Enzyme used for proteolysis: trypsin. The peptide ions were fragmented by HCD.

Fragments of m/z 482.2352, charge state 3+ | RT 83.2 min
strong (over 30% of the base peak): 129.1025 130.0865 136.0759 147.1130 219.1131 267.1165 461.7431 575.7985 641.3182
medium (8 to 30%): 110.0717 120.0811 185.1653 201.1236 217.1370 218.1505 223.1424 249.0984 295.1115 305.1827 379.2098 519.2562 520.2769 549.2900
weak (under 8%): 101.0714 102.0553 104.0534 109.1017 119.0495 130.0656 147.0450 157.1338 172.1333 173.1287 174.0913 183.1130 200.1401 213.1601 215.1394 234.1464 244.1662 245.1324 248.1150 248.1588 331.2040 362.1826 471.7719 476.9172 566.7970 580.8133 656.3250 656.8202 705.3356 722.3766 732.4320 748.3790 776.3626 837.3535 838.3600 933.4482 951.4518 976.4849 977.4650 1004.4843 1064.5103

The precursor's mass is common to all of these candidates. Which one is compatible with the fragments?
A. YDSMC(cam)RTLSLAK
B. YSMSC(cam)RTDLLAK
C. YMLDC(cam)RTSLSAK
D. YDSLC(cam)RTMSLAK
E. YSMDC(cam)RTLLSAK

Answer: C, YMLDC(cam)RTSLSAK.

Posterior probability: 0.99
Annotated peaks:
- y1, 147.1130
- y2, 218.1505
- y3, 305.1827
- y8^2, 461.7431
- y9^2, 519.2562
- y10^2, 575.7985
- y11^2, 641.3182
- b2, 295.1115
- y1-18, 129.1025
- y1-17, 130.0865
- y2-18, 200.1401
- y2-17, 201.1236
- y10-18^2, 566.7970
- a2, 267.1165
- ML-28 internal, 217.1370
- ML internal, 245.1324
- imm M, 104.0534
- imm Y, 136.0759